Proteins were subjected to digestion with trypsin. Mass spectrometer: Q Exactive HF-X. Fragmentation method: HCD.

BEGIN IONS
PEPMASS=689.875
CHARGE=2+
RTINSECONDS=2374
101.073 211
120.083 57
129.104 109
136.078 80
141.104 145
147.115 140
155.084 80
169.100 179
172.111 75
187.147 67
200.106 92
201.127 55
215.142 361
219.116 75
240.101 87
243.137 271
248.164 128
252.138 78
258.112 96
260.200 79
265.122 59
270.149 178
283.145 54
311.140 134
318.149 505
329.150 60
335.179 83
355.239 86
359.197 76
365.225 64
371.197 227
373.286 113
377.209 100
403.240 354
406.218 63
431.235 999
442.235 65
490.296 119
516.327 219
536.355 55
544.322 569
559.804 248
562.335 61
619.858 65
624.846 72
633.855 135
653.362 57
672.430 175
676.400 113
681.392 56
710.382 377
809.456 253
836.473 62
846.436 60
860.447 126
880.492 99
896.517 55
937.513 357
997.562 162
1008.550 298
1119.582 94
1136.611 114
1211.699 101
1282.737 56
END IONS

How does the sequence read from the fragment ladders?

The precursor ion (m/z 689.875, charge 2+) has a neutral mass of 1377.735 Da.

Starting from water plus a proton (19.018), the y series reads from the C-terminus:
y1 147.115: +128.097 = K
y2 248.164: +101.049 = T
y3 377.209: +129.045 = E
y4 490.296: +113.087 = L/I
y5 653.362: +163.066 = Y
y6 710.382: +57.020 = G
y7 809.456: +99.074 = V
y8 880.492: +71.036 = A
y9 937.513: +57.021 = G
y10 1008.550: +71.037 = A
y11 1136.611: +128.061 = Q
Going from the last y ion to the whole peptide (MH+): 242.13 = a gap that could be E + L/I, or K + N

b ladder as read from the N-terminus, with a proton (1.007) as the base:
b2 243.137: +242.130 = a gap that could be E + L/I, or K + N
b3 371.197: +128.060 = Q
b4 442.235: +71.038 = A

The steps fix [gap 242.130]QAGAVGYLETK, where a mass stands for residues that they leave open. Each L may be isoleucine.

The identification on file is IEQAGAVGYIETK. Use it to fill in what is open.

Gap 242.130 -> IE (242.127)
Total: 1377.714 Da calculated, 1377.735 Da from the precursor.

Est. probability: 0.99
Peak labels:
  101.073 Imm-Q
  129.104 y1-H2O
  136.078 Imm-Y
  147.115 y1
  200.106 int AGA
  215.142 a2
  243.137 b2
  248.164 y2
  311.140 int EQA-H2O
  329.150 int EQA
  359.197 y3-H2O
  371.197 b3
  377.209 y3
  442.235 b4
  490.296 y4
  559.804 y11-H2O++
  653.362 y5
  710.382 y6
  809.456 y7
  880.492 y8
  937.513 y9
  1008.550 y10
  1119.582 y11-NH3
  1136.611 y11